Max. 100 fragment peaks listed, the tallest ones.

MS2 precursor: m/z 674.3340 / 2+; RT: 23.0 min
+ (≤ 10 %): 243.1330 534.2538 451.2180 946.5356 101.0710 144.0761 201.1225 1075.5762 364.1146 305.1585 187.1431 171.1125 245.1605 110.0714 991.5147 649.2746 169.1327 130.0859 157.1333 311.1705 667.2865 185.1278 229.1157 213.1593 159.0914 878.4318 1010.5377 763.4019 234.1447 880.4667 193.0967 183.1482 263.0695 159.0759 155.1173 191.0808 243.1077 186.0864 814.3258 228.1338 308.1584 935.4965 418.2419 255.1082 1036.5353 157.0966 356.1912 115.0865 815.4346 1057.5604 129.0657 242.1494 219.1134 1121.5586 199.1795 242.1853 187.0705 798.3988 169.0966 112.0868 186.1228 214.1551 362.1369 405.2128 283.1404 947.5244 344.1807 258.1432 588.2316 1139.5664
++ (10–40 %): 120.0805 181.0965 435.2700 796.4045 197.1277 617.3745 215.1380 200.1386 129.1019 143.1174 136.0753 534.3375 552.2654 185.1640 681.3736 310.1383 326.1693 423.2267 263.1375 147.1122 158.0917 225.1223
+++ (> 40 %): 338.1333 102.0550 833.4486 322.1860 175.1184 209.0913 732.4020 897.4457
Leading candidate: (pyro)-QPELTDM(ox)VIFR [99%]
Modified residues: cyclisation to pyroglutamate on the N-terminus and oxidation on M7
Backbone bonds with an ion: 9 of 10
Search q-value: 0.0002
Observed mass: 1346.653 Da
Order not fixed by the main ion series: Q1-P2
Fragment matches: 175.1184 y1 | 322.1860 y2 | 435.2700 y3 | 534.3375 y4 | 681.3736 y5 | 796.4045 y6 | 897.4457 y7 | 1010.5377 y8 | 1139.5664 y9 | 209.0913 b2 | 338.1333 b3 | 451.2180 b4 | 552.2654 b5 | 667.2865 b6 | 814.3258 b7 | 158.0917 y1-NH3 | 305.1585 y2-NH3 | 418.2419 y3-NH3 | 617.3745 y5-CH4SO | 732.4020 y6-CH4SO | 833.4486 y7-CH4SO | 946.5356 y8-CH4SO | 1075.5762 y9-CH4SO | 1121.5586 y9-H2O | 191.0808 b2-H2O | 534.2538 b5-H2O | 649.2746 b6-H2O | 181.0965 a2 | 310.1383 a3 | 185.1640 internal-VI-CO | 187.1431 internal-LT-CO | 197.1277 internal-LT-H2O | 213.1593 internal-VI | 215.1380 internal-LT | 225.1223 internal-EL-H2O | 243.1330 internal-EL | 263.0695 internal-DM(ox) | 326.1693 internal-ELT-H2O | 344.1807 internal-ELT | 362.1369 internal-DM(ox)V | 364.1146 internal-TDM(ox) | 101.0710 Imm-Q | 102.0550 Imm-E | 112.0868 Imm-R-NH3 | 120.0805 Imm-F

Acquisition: The sample was digested using trypsin. Fragmentation by HCD; spectra measured on Q Exactive HF.